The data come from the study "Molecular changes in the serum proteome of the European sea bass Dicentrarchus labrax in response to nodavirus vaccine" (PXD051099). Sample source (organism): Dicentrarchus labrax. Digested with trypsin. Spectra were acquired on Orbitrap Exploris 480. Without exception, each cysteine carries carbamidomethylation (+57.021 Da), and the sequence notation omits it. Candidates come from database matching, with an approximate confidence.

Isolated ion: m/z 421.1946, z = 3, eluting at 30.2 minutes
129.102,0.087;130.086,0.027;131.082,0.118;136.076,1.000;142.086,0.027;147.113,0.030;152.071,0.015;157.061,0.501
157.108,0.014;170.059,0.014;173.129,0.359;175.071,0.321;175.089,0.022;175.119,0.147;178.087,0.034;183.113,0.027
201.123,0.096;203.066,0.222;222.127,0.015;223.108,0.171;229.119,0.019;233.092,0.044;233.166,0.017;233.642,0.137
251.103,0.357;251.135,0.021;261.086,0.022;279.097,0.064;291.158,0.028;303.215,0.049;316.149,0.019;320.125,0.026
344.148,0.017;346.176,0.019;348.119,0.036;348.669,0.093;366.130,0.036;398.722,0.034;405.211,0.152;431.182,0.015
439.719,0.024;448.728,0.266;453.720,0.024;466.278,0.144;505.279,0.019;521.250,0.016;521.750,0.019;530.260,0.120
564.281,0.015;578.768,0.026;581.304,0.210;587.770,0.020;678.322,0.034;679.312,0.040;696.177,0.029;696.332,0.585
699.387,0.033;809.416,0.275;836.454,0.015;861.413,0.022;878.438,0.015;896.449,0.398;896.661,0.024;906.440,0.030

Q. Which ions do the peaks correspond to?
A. y1 (175.12), y2 (303.22), y3 (466.28), y3++ (233.64), y4 (581.30), y4++ (291.16), y5 (696.33), y5++ (348.67), y6 (809.42), y6++ (405.21), y7 (896.45), y7++ (448.73), y8++ (530.26), y9++ (587.77), b2 (203.07), b3 (366.13), y1-H2O (157.11), y4-NH3 (564.28), y5-H2O (678.32), y5-NH3 (679.31), y7-H2O (878.44), y7-H2O++ (439.72), y8-H2O++ (521.25), y8-NH3++ (521.75), y9-H2O++ (578.77), b3-H2O (348.12), a2 (175.07), internal SL-CO (173.13), internal SL-H2O (183.11), internal SL (201.12), internal YS-CO (223.11), internal LD (229.12), internal YS-H2O (233.09), internal YS (251.10), internal DY (279.10), internal SLD (316.15), internal LDD (344.15), Y immonium (136.08)

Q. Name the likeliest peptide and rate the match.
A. SDYSLDDYKR
Est. probability: 0.99
Other contenders: none in contention

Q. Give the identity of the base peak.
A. Peak at m/z 136.076, assigned Y immonium: the immonium ion of tyrosine.

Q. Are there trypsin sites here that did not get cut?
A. The sequence shows 1: after K9.

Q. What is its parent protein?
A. Complement component C8 beta chain (A0A8P4GIN7), residues 750 to 759; number of other genes with the same peptide: 3.

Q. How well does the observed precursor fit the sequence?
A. Error -0.2 ppm vs. calculated m/z 421.1947.